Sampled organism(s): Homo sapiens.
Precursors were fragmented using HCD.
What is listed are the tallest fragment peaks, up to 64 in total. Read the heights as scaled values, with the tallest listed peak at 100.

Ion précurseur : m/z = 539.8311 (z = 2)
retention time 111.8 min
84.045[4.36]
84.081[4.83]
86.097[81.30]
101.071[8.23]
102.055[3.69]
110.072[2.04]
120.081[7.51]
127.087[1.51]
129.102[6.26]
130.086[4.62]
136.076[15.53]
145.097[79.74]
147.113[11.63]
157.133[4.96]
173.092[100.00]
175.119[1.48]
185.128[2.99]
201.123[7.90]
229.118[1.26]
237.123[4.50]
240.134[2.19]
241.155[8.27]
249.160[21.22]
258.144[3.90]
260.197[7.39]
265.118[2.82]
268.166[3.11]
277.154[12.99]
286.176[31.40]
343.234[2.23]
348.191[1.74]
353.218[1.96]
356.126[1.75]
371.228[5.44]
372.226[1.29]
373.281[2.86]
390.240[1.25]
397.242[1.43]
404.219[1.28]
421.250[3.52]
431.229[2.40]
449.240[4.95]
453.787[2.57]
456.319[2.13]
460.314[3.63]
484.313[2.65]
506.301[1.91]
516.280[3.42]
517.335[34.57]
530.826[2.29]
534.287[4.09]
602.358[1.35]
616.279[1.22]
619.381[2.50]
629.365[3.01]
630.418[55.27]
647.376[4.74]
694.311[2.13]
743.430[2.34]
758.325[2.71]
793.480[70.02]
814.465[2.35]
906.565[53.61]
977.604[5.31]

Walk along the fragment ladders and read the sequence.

The precursor's neutral mass is 1077.648 Da, given m/z 539.8311 and charge 2+.

y series, read from the C-terminus, starting from water plus a proton (19.018):
y1 147.113: +128.095 = K
y2 260.197: +113.084 = L/I
y3 373.281: +113.084 = L/I
y4 460.314: +87.033 = S
y5 517.335: +57.021 = G
y6 630.418: +113.083 = L/I
y7 793.480: +163.062 = Y
y8 906.565: +113.085 = L/I
y9 977.604: +71.039 = A
Remaining mass between the last y ion and MH+: 101.05 = T

Stepping through the b ions from the N-terminus, beginning from a proton (1.007):
b2 173.092: +172.085 = perhaps A + T (order unknown)
b3 286.176: +113.084 = L/I
b4 449.240: +163.064 = Y

The spectrum is assigned to TALYLGSLIK, calculated mass 1077.643 Da. Telling L from I takes more than these masses.

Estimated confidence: 99%
Peak labels: {"y1": 147.113, "y2": 260.197, "y3": 373.281, "y4": 460.314, "y5": 517.335, "y6": 630.418, "y7": 793.480, "y7++": 397.242, "y8": 906.565, "y8++": 453.787, "y9": 977.604, "b2": 173.092, "b3": 286.176, "b4": 449.240, "y1-H2O": 129.102, "y1-NH3": 130.086, "b3-H2O": 268.166, "b4-H2O": 431.229, "a2": 145.097, "parent-H2O++": 530.826, "int AL-CO": 157.133, "int AL": 185.128, "int SL": 201.123, "int LGS-H2O": 240.134, "int LY-CO": 249.160, "int LGS": 258.144, "int LY": 277.154, "int ALY": 348.191, "int LGSL": 371.228, "int LYL": 390.240, "immonium K-NH3": 84.081, "immonium L/I": 86.097, "immonium Y": 136.076}